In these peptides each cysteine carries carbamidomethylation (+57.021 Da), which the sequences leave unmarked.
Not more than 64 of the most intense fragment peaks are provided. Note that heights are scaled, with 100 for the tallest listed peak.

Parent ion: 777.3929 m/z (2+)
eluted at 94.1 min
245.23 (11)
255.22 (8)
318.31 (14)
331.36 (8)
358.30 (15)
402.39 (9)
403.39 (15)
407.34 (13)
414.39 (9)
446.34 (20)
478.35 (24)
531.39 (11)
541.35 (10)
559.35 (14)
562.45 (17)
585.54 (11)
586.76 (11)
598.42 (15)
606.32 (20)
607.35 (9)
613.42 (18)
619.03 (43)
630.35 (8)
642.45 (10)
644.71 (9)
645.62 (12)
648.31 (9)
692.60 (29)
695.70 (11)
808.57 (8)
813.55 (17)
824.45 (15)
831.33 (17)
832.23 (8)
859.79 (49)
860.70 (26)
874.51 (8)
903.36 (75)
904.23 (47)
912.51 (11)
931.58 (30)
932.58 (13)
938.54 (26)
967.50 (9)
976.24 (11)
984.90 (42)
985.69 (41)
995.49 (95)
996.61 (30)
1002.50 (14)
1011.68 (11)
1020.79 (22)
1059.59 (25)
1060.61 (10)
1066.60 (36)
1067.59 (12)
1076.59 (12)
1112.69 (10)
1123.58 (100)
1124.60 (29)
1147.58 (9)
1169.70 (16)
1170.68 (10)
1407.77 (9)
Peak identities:
ion	m/z
y3	407.34
y4	478.35
y5	606.32
y7	824.45
y8	938.54
y9	995.49
y10	1066.60
y11	1123.58
y11^2+	562.45
y12^2+	619.03
y13^2+	692.60
b3	318.31
b6	559.35
b11	1076.59
b12	1147.58
b14	1407.77
b6-H2O	541.35
b7-H2O	598.42
b11-NH3	1059.59
a4	403.39
a6	531.39
y5 iso1	607.35
y9 iso1	996.61
b11-NH3 iso1	1060.61
y10 iso1	1067.59
y11 iso1	1124.60
Call: IGFLGAGNM(+15.99)AQAM(+15.99)IK 99%
PTMs: oxidation on M9 and oxidation on M13 | Formula: C67H112N18O20S2 | Calculated monoisotopic mass: 1552.7742 Da | Error: -1.9 ppm | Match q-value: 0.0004 | Species: Bdellovibrio bacteriovorus | Measured neutral mass: 1552.771 Da

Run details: Sample details: organism: Bdellovibrio bacteriovorus; material: cells; extract: sucrose gradient top fraction (soluble cytosolic proteins); method: LTQ Orbitrap Velos, CID, 120 min stepped gradient. enzyme=trypsin. Fragmentation was done with CID. Fragment tolerance: 0.5 m/z.